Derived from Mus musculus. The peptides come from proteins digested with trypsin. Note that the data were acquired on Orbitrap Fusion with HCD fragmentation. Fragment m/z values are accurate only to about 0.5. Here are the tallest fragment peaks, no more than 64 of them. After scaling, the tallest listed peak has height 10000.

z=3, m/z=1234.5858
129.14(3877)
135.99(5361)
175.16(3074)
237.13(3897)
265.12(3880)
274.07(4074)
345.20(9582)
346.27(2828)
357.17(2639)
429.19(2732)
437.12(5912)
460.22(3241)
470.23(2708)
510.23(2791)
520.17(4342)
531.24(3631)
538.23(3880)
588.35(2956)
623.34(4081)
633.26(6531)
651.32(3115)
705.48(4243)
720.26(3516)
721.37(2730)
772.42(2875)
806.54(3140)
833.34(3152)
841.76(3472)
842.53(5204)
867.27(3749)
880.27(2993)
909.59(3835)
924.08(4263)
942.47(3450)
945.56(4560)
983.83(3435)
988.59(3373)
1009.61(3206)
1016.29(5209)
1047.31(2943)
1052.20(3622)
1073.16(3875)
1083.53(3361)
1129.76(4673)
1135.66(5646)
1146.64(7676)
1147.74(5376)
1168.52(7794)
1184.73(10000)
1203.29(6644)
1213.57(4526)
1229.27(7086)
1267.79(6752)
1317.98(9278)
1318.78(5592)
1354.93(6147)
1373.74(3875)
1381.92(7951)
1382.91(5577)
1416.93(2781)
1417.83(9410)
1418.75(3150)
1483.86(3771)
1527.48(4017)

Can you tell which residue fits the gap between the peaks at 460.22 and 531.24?
With a residue mass of 71.04, alanine (A) matches the gap of 71.02.

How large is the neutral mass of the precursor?
Neutral mass = 3 × (m/z − 1.00728) = 3700.736 Da.

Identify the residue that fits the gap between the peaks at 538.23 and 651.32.
Taking the difference yields 113.09, in agreement with leucine or isoleucine (L/I), residue mass 113.08.

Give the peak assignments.
345.20: y3; 460.22: y4; 531.24: y5; 772.42: y7; 909.59: y8; 880.27: y16++; 1073.16: y19++; 1203.29: y21++; 1317.98: y23++; 1381.92: y24++; 1416.93: y25++; 265.12: b2; 437.12: b4; 538.23: b5; 651.32: b6; 129.14: y1-H2O; 237.13: a2; 510.23: a5; 135.99: immonium Y

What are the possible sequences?
YTGDTISMAQTQLFAWEAYDKGSEVHLQADPTK - 99%